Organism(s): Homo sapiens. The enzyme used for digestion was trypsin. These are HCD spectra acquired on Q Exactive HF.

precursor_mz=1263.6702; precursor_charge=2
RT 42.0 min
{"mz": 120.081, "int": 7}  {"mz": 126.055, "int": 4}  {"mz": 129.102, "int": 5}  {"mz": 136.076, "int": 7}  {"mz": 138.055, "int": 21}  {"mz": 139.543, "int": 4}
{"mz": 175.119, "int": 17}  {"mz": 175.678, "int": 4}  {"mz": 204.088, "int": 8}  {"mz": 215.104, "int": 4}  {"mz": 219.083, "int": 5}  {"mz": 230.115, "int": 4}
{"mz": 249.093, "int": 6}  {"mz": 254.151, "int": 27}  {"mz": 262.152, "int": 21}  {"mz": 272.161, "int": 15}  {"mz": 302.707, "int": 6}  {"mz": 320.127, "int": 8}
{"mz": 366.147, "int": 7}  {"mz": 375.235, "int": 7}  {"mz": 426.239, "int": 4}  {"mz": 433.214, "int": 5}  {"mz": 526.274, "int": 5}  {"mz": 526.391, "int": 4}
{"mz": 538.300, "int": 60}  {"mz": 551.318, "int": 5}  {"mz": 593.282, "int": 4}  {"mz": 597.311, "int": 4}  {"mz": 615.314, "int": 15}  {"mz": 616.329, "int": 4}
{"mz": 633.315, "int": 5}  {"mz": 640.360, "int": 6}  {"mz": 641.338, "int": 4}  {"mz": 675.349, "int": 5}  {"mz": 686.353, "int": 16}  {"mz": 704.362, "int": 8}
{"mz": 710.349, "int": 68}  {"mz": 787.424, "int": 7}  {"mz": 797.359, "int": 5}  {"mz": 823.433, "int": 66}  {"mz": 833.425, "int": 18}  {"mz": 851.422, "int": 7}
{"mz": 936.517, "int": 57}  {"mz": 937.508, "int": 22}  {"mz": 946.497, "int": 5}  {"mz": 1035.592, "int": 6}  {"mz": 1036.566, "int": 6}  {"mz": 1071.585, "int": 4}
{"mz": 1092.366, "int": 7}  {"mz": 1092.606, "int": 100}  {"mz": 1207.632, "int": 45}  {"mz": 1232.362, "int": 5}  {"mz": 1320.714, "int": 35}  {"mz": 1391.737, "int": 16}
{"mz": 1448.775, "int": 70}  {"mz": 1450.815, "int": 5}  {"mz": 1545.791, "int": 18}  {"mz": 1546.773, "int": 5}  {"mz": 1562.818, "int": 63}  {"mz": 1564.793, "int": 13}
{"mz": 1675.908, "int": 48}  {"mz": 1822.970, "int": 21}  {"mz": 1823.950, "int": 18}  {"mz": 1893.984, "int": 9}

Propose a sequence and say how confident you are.
1. ASLLTM[Oxidation]AFLNGALDGVILGDYLSR	very strong, 99%

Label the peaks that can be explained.
- F immonium, 120.08
- Y immonium, 136.08
- y1, 175.12
- int. TM[Oxidation], 249.09
- b3-H2O, 254.15
- y2, 262.15
- b3, 272.16
- int. TM[Oxidation]A, 320.13
- int. M[Oxidation]AF, 366.15
- y3, 375.24
- int. LTM[Oxidation]A, 433.21
- y4, 538.30
- b6-H2O, 615.31
- b7-H2O, 686.35
- b7, 704.36
- y6, 710.35
- y7, 823.43
- b8-H2O, 833.43
- b8, 851.42
- y8, 936.52
- b9-H2O, 946.50
- y9, 1035.59
- b11-CH4SO, 1071.59
- y10, 1092.61
- y11, 1207.63
- y12, 1320.71
- y13, 1391.74
- y14, 1448.78
- y15-NH3, 1545.79
- y15, 1562.82
- y16, 1675.91
- y17, 1822.97
- y18, 1893.98